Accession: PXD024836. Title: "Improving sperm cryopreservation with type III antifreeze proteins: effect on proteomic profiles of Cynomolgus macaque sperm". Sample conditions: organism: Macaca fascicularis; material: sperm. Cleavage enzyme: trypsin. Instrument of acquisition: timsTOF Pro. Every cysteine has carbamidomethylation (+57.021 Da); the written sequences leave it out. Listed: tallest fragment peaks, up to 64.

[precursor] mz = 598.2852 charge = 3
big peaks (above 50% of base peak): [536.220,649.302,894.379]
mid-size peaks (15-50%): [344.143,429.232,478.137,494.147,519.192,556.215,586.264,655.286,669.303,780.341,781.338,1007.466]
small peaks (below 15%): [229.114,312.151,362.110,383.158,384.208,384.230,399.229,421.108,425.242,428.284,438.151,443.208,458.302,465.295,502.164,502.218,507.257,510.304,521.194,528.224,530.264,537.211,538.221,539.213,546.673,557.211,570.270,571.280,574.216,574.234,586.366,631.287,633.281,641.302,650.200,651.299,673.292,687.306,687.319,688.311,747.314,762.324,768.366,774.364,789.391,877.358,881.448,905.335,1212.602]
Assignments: 536.220 = y(4), 649.302 = y(5), 780.341 = y(6), 894.379 = y(7), 1007.466 = y(8), 229.114 = b(2), 344.143 = b(3), 586.264 = b(5), 687.319 = b(6), 519.192 = y(4)-NH3, 631.287 = y(5)-H2O, 762.324 = y(6)-H2O, 877.358 = y(7)-NH3, 774.364 = y(13)-NH3++, 669.303 = b(6)-H2O, 768.366 = b(7)-H2O, 881.448 = b(8)-H2O, 362.110 = int CNS
Potential peptides:
#1 IDDIETVINMLCNSR - confident, 99%
PTMs: only the fixed ones
Theoretical neutral mass: 1791.8495 Da
Matched intensity: 48%
Measured neutral mass: 1791.834 Da
Residues whose order the peaks leave open: I1-D2, I4-E5, C12-R15